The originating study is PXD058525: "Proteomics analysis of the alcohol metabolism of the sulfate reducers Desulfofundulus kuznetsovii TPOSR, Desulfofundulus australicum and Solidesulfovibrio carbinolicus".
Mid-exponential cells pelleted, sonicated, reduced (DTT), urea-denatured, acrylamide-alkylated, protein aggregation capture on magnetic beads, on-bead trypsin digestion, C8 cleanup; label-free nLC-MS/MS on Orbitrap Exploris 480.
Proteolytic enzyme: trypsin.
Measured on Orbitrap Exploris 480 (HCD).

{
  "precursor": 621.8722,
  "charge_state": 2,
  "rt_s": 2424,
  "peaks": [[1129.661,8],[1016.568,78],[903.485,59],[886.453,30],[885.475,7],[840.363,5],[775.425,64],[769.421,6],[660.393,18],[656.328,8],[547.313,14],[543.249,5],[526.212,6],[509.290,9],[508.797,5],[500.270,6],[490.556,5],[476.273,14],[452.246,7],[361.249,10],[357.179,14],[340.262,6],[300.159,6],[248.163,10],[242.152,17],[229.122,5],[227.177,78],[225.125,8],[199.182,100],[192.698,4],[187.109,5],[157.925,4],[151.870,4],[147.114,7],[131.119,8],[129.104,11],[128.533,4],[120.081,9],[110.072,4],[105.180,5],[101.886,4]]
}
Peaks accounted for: 129.104: y1-H2O, 147.114: y1, 199.182: a2, 227.177: b2, 229.122: int(DL), 242.152: int(LQ), 248.163: y2, 300.159: int(DLA), 340.262: b3, 357.179: int(LQD), 361.249: y3, 452.246: y8++, 476.273: y4, 500.270: y9-NH3++, 547.313: y5, 660.393: y6, 775.425: y7, 885.475: y8-H2O, 886.453: y8-NH3, 903.485: y8, 1016.568: y9, 1129.661: y10
Assignment: LLLQDLADITK
Confidence: 99%
Mods: none; Backbone bonds with an ion: 10 of 10; Protein: DUF4239 domain-containing protein (C3Y92_17850, A0A4P6I4S1); Residues: 152-162; Observed mass: 1241.730 Da; Order not fixed by the main ion series: none